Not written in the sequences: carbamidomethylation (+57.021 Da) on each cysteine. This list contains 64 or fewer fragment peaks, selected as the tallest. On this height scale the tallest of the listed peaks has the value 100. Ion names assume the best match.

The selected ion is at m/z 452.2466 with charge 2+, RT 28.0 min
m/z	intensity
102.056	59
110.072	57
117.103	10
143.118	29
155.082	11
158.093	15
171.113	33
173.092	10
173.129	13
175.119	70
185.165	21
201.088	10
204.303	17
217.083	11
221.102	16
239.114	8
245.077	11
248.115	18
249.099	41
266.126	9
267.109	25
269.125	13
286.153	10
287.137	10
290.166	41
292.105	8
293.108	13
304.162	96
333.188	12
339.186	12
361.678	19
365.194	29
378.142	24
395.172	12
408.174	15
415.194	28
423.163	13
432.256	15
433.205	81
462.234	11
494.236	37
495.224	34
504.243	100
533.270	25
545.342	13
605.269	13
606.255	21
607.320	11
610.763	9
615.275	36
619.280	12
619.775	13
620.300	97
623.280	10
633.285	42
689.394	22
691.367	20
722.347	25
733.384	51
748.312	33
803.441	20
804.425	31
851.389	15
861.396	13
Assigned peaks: y1 +R 175.119, y3 +GT 333.188, y4 +E 462.234, y5 +A 533.270, y6 +S 620.300, y7 +I 733.384, y8 +A 804.425, b2 +VA 171.113, y1-NH3 158.093, a2 143.118, imm. E 102.056
Candidate: VAISAEGTR (confidence 90%)
PTMs: none
Formula: C37H66N12O14
Mass error: -3.9 ppm
Explained intensity: 26%
Bond coverage: 7 of 8
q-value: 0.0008
Protein match: Obscurin (OBSCN, Q5VST9)
Position in protein: 466-474
Apparently also in the isolation window: VQHELDEAEER [z=3] - y2 304.162, b3 365.194, y3 433.205, b4 494.236, y4 504.243, b5 607.320, y5 633.285, b6 722.347, y6 748.312, b7 851.389, y7 861.396

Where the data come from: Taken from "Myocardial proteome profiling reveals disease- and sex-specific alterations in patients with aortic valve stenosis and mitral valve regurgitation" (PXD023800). Sampled organism(s): Homo sapiens. Proteolysis was carried out with trypsin. The method of fragmentation was HCD.